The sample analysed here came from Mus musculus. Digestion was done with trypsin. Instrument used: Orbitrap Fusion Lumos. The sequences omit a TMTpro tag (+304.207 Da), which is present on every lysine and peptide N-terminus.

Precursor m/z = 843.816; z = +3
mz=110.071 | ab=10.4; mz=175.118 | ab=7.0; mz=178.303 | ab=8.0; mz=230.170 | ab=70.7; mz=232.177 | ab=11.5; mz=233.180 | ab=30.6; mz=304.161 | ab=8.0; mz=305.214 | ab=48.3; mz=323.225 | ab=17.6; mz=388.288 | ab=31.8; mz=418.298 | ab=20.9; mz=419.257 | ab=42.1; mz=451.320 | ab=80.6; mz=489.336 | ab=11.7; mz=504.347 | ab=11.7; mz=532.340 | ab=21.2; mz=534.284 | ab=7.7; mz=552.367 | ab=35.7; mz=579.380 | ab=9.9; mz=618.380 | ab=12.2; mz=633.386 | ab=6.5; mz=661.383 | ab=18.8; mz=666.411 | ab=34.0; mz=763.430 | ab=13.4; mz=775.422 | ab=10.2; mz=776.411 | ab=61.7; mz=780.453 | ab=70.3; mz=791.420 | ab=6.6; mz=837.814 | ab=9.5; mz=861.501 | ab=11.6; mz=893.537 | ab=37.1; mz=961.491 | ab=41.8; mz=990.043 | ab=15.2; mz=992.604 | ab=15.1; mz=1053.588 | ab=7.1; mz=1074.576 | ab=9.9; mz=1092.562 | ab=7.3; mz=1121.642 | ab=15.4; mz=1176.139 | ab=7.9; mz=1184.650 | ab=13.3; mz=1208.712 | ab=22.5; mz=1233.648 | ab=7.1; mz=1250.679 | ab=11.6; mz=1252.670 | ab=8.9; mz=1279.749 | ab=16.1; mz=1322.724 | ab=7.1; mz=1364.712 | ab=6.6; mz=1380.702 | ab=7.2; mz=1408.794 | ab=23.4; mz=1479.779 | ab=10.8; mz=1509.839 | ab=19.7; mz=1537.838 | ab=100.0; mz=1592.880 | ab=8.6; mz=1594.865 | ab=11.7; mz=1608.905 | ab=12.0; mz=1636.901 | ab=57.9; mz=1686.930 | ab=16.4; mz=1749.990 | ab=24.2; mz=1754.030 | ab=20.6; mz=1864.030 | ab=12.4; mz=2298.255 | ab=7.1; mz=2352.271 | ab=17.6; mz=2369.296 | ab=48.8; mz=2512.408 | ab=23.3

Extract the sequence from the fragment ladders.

In neutral form, the 3+ precursor at m/z 843.816 has a mass of 2528.426 Da.

y series, reading in from the C-terminus, initial value water plus a proton (19.018):
y1 451.320: +432.302 = K(+304.21)
y2 552.367: +101.047 = T
y3 666.411: +114.044 = N
y4 780.453: +114.042 = N
y5 893.537: +113.084 = L/I
y6 992.604: +99.067 = V
y7 1121.642: +129.038 = E
y8 1250.679: +129.037 = E
y10 1754.030: +503.351 = a gap that could be A + K(+304.21)
Subtracting the last y ion from MH+: 775.40 = a gap, not read here

b series, N-terminal end first, starting from the mass of a proton (1.007):
b1 419.257: +418.250 = N with the terminal +304.21
b2 532.340: +113.083 = L/I
b3 661.383: +129.043 = E
b4 776.411: +115.028 = D
b5 1208.712: +432.301 = K(+304.21)
b6 1279.749: +71.037 = A
b7 1408.794: +129.045 = E
b8 1537.838: +129.044 = E
b9 1636.901: +99.063 = V
b10 1749.990: +113.089 = L/I
b11 1864.030: +114.040 = N
Final b -> MH+ less water: 647.39 = a gap, not read here

Matched peptide: NIEDKAEEVINNTK. Calculated mass: 2528.427 Da. The ladders do not distinguish L from I.

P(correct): 0.99
Interpreted peaks: y1 +K at 451.32 | y2 +T at 552.37 | y3 +N at 666.41 | y4 +N at 780.45 | y5 +I at 893.54 | y6 +V at 992.60 | y7 +E at 1121.64 | y8 +E at 1250.68 | y10 +KA at 1754.03 | b1 +N at 419.26 | b2 +I at 532.34 | b3 +E at 661.38 | b4 +D at 776.41 | b5 +K at 1208.71 | b6 +A at 1279.75 | b7 +E at 1408.79 | b8 +E at 1537.84 | b9 +V at 1636.90 | b10 +I at 1749.99 | b11 +N at 1864.03 | y4-NH3 at 763.43 | a2 at 504.35 | a3 at 633.39 | a8 at 1509.84 | a9 at 1608.91 | precursor-H2O(3+) at 837.81 | tag ion at 305.21